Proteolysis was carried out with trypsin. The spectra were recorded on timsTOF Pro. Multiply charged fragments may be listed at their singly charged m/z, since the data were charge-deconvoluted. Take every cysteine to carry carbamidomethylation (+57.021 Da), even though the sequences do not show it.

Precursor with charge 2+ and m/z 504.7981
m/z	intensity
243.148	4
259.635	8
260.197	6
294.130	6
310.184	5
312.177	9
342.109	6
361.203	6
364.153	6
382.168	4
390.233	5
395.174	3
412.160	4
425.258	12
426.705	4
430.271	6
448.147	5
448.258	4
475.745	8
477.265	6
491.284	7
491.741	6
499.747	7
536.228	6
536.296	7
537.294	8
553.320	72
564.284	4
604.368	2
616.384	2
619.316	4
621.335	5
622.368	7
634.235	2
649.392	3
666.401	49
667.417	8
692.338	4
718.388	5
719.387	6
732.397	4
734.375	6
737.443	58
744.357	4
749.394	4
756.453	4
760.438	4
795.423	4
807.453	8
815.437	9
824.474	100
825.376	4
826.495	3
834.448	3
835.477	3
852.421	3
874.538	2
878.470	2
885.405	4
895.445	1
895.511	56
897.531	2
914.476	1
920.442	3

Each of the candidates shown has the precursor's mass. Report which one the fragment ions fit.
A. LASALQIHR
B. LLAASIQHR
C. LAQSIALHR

It's A: LASALQIHR.

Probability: 99%
Fragment annotation: 312.177 is y2 | 425.258 is y3 | 553.320 is y4 | 666.401 is y5 | 737.443 is y6 | 824.474 is y7 | 895.511 is y8 | 448.258 is y8++ | 536.296 is y4-NH3 | 807.453 is y7-NH3 | 878.470 is y8-NH3